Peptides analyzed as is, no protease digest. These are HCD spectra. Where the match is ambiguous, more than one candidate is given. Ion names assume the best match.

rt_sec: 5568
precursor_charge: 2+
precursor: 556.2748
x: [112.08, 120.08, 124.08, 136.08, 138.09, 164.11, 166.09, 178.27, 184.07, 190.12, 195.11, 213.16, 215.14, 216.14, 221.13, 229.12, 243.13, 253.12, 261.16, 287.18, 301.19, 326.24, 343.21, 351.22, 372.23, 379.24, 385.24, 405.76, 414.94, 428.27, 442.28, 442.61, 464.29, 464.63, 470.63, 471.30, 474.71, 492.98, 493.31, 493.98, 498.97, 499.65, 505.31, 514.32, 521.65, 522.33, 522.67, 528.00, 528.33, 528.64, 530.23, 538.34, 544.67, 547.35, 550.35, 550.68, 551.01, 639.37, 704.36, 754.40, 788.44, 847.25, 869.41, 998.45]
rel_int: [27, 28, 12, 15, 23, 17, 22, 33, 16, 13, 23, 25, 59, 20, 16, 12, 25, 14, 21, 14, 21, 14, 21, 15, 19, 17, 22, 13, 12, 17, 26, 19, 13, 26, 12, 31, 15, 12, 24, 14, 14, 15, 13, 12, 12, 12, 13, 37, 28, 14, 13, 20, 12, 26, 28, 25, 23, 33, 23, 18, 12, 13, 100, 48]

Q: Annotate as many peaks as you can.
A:
166.09,y1 +F
639.37,y5
754.40,y6 +D
869.41,y7 +D
998.45,y8 +E
243.13,b2 +LE
261.16,y2-H2O
215.14,a2
120.08,imm F

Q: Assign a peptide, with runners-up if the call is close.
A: LEDDGFRLF
Assignment confidence: 99%

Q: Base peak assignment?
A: Identity of m/z 869.41: y7 - the last 7 residues (DDGFRLF), charge 1+.